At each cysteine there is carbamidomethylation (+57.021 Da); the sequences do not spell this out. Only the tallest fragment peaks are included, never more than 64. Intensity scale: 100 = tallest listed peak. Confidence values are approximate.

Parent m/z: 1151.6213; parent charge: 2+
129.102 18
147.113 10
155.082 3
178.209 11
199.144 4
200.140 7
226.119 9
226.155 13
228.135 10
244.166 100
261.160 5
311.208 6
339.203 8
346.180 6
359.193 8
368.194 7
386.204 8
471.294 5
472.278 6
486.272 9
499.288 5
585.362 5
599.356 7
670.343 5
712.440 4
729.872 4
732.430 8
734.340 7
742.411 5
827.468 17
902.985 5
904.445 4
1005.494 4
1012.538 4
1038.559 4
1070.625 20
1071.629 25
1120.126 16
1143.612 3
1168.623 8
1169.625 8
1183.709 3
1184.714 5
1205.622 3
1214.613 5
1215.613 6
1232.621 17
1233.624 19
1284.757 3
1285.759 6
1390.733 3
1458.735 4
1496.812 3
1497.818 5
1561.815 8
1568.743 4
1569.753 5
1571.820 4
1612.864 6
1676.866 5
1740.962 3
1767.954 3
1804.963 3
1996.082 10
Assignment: NLTGIKDM[+15.9949]ETLPGAIFIIDPK
Certainty: 0.99
Also possible: -
Modified residues: oxidation on M8
Chemical formula: C104H172N24O32S
Monoisotopic mass: 2301.2290 Da
Matched intensity: 67%
Precursor neutral mass: 2301.228 Da
Residues whose order the peaks leave open: N1-L2, T3-G4, K6-D7, M8-E9, P12-I15
Ion assignments:
129.102,y1-H2O
147.113,y1
155.082,int(PG)
200.140,a2
226.119,int(PGA)
226.155,y2-H2O
228.135,b2
244.166,y2
261.160,int(IF)
339.203,int(LPGA)
359.193,y3
368.194,b4-H2O
386.204,b4
471.294,a5
472.278,y4
486.272,int(PGAIF)
499.288,b5
585.362,y5
599.356,int(PGAIFI)
732.430,y6
742.411,b7
1070.625,y10
1071.629,y10 13C
1168.623,b11-CH4SO
1169.625,b11-CH4SO 13C
1183.709,y11
1214.613,b11-H2O
1215.613,b11-H2O 13C
1232.621,b11
1233.624,b11 13C
1284.757,y12

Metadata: The sample is from Borreliella burgdorferi. Sample conditions: run type: fraction series; strain: B31-5A4; extract: total proteome, high pH reversed-phase fractionation; fraction: fraction 6.